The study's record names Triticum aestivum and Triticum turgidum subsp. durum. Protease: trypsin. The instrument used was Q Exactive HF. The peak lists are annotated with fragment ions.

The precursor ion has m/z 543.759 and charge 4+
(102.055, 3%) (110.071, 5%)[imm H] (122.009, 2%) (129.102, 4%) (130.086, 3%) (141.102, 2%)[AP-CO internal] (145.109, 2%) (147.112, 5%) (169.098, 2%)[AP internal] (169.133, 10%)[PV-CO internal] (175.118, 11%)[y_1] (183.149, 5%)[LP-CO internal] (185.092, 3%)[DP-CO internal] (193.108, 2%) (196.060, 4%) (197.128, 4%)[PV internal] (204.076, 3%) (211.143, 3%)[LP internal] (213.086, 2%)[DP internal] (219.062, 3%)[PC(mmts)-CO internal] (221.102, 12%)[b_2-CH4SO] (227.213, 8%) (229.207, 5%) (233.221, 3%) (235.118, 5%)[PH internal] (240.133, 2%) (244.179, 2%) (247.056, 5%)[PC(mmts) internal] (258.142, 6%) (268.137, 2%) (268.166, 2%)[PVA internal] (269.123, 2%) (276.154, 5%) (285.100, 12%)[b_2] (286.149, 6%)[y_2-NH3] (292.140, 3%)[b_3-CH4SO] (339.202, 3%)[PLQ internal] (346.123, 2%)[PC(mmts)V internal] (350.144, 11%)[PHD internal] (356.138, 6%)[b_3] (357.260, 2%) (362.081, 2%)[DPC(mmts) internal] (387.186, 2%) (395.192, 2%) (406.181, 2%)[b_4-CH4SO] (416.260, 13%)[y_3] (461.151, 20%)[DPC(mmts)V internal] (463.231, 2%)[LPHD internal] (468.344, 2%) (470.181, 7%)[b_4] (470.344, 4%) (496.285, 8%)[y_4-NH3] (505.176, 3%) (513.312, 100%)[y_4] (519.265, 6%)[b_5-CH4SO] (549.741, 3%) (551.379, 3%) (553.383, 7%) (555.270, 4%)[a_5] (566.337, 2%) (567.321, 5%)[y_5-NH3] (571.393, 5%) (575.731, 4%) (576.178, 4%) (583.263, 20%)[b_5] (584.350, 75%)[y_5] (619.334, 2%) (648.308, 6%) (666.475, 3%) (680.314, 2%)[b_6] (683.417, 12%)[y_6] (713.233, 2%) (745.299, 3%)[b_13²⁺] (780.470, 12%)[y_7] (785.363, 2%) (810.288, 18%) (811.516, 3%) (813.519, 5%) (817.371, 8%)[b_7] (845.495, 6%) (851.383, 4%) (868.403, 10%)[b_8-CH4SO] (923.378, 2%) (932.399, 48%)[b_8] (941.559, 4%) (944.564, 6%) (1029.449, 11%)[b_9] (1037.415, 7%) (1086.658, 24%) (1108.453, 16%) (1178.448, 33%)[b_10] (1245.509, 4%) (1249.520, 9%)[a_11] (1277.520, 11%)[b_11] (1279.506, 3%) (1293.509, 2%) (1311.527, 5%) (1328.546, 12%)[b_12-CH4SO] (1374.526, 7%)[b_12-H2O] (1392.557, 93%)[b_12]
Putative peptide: M(ox)HANLPHDPC(mmts)VDPVAPLQR
Assignment confidence: 0.98
Could also be: none close
Mods: oxidation on M1 and methylthio (MMTS) blocking on C10; Elemental formula: C92H146N28O27S3; Calculated monoisotopic mass: 2171.0074 Da; Matched intensity: 74%; Order not shown by the fragments: M1-H2, L17-Q18